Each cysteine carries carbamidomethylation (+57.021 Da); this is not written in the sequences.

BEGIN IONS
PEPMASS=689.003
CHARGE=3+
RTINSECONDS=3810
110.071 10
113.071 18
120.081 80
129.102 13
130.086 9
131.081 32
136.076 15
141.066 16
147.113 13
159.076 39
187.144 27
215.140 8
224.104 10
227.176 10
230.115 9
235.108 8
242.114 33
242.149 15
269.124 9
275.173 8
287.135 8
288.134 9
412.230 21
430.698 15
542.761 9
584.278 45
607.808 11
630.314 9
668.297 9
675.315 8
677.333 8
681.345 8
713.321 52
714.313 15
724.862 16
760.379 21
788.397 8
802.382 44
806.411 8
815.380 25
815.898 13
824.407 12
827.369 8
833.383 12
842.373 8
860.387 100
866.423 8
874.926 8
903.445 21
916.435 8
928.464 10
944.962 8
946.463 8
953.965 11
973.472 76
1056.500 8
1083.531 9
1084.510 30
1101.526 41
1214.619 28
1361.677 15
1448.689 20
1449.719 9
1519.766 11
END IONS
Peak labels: 147.113: y1 | 275.173: y2 | 412.230: y3 | 584.278: y5 | 713.321: y6 | 860.387: y7 | 430.698: y7^2 | 973.472: y8 | 1101.526: y9 | 1214.619: y10 | 607.808: y10^2 | 1361.677: y11 | 681.345: y11^2 | 724.862: y12^2 | 1519.766: y13 | 760.379: y13^2 | 824.407: y14^2 | 874.926: y15^2 | 903.445: y16^2 | 953.965: y17^2 | 159.076: b2 | 129.102: y1-H2O | 130.086: y1-NH3 | 842.373: y7-H2O | 1083.531: y9-H2O | 1084.510: y9-NH3 | 542.761: y9-NH3^2 | 815.898: y14-NH3^2 | 866.423: y15-NH3^2 | 944.962: y17-H2O^2 | 141.066: b2-H2O | 242.114: b3-H2O | 833.383: b9-H2O | 946.463: b10-H2O | 131.081: a2 | 230.115: int TQ | 235.108: int SF | 242.149: int LQ | 269.124: int GTQ-H2O | 287.135: int GTQ | 110.071: immonium H | 120.081: immonium F
Best match: GTTGTQASFLQLFEGDHQK
Match probability: 0.99
Could also be: none close
Molecular formula: C90H137N25O31
Theoretical neutral mass: 2063.9912 Da
Explained intensity: 76%
Source protein: Adenylosuccinate lyase (Adsl, P54822)
Protein positions: 200-218
Observed mass: 2063.987 Da
Stretches of unproven order: G1-T2, G15-D16

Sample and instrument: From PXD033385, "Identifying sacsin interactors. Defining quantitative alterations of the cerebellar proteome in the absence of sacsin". The study's record names Homo sapiens and Mus musculus. Sample details: strain: C57BL/6; material: cerebellum; genotype: wild type; extract: whole tissue lysate (8 M urea); method: Orbitrap Exploris 480. For digestion, trypsin was used. Tandem mass spectra were obtained by HCD.